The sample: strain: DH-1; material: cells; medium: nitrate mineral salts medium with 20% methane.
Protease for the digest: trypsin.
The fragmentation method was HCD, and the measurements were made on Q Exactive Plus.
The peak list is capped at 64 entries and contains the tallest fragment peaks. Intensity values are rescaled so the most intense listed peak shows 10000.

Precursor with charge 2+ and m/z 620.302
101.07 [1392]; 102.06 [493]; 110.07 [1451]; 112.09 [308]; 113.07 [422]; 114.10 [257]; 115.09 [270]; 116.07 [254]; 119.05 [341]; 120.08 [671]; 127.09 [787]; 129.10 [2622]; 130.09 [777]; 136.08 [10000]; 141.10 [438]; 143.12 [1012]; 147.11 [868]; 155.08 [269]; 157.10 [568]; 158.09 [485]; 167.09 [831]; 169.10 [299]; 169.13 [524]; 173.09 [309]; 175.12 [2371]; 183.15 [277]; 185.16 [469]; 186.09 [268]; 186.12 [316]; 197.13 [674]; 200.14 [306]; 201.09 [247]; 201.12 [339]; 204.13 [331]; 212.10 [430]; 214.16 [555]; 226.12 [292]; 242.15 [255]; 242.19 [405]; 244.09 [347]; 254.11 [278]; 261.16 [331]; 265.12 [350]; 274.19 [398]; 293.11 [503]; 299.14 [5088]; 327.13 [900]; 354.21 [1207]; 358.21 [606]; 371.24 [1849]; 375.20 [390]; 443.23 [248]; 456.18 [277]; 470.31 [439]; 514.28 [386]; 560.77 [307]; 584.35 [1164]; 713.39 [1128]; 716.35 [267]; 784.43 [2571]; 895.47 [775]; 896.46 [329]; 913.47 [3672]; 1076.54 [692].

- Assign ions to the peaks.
  immonium E = 102.06; immonium R-NH3 = 112.09; immonium Y = 136.08; y1-NH3 = 158.09; VP-CO internal = 169.13; EA-CO internal = 173.09; y1 = 175.12; VP internal = 197.13; EA internal = 201.09; EN internal = 244.09; YE-CO internal = 265.12; y2 = 274.19; YE internal = 293.11; a2 = 299.14; b2 = 327.13; y3-NH3 = 354.21; y3 = 371.24; b3 = 456.18; y4 = 470.31; y5 = 584.35; y6 = 713.39; y7 = 784.43; y8-H2O = 895.47; y8-NH3 = 896.46; y8 = 913.47; y9 = 1076.54

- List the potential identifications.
  YYEAENVPVR
How sure: near certain, 99%

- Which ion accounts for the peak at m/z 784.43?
  The peak at m/z 784.43 is the ion y7, which here means the last 7 residues (AENVPVR), charge 1+.

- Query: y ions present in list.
  y1, y2, y3, y4, y5, y6, y7, y8 and y9.

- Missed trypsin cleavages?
  Count: 0.